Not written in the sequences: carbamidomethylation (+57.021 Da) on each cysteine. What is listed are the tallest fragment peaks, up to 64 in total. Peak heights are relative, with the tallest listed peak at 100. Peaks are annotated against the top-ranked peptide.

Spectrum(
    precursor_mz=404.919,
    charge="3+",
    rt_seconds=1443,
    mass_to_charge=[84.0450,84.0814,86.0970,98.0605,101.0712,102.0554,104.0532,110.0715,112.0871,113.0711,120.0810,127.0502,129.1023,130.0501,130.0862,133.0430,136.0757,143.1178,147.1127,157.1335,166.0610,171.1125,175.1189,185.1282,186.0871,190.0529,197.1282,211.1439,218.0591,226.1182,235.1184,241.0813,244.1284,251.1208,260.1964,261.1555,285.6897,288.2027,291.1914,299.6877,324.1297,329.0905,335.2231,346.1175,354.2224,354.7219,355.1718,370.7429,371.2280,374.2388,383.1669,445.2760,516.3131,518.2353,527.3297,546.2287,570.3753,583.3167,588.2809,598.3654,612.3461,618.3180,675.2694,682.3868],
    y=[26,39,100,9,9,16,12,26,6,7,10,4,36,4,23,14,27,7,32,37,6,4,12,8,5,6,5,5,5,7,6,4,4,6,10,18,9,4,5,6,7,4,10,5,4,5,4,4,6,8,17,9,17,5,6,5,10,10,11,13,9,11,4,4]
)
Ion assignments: imm. E-H2O (84.0450); imm. K-NH3 (84.0814); imm. L/I (86.0970); imm. E (102.0554); imm. R-NH3 (112.0871); y(1)-H2O+ (129.1023); y(1)-NH3+ (130.0862); y(1)+ (147.1127); y(2)-NH3+ (244.1284); y(2)+ (261.1555); b(5)++ (299.6877); internal-KLE (371.2280); y(3)+ (374.2388); y(4)+ (445.2760); y(5)+ (516.3131); b(4)+ (527.3297); a(5)+ (570.3753); b(5)+ (598.3654)
Potential peptides:
1) RKLEAVAAINK [high, 99%]
Mods: none; Formula: C53H97N17O15; Calculated mass: 1211.7350 Da; Backbone bonds with an ion: 7 of 10; Protein: IQ motif containing GTPase activating protein 2 (IQGAP2, A0A671TM12); Residues: 396-406; Organism: Sparus aurata; Precursor neutral mass: 1211.735 Da; Order not shown by the fragments: R1-E4

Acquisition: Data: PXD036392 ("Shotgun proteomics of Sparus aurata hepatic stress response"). The specimen is from Sparus aurata. Sample conditions: material: liver; trial: net handling; time: 45 days. Cleaved with trypsin. Spectra were acquired on Q Exactive.